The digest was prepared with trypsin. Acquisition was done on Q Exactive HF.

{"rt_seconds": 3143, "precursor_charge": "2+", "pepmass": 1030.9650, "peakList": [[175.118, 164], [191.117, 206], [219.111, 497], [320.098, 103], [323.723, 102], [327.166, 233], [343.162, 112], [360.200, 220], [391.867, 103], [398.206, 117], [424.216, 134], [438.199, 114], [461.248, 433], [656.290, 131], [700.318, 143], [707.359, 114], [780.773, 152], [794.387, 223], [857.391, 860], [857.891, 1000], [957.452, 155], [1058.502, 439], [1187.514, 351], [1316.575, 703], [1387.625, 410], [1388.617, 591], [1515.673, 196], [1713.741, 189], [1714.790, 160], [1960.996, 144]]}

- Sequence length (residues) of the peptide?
  Peptide length = 18 residues.

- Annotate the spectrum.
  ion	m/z
y1	175.118
y3	360.200
y4	461.248
y6	707.359
y7	794.387
y8	957.452
y9	1058.502
y10	1187.514
y11	1316.575
y12	1387.625
y13	1515.673
y15	1713.741
y15^2	857.391
b2	219.111
a2	191.117
int PTQ	327.166
int PTQA	398.206
int PTQAEE	656.290
y15^2+i	857.891
y12+i	1388.617

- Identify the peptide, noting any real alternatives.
  #1 AFEPTQAEETYSM[Oxidation]VTANR, probability 99%

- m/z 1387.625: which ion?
  Assignment for m/z 1387.625: y12, i.e. the last 12 residues (AEETYSMVTANR), charge 1+.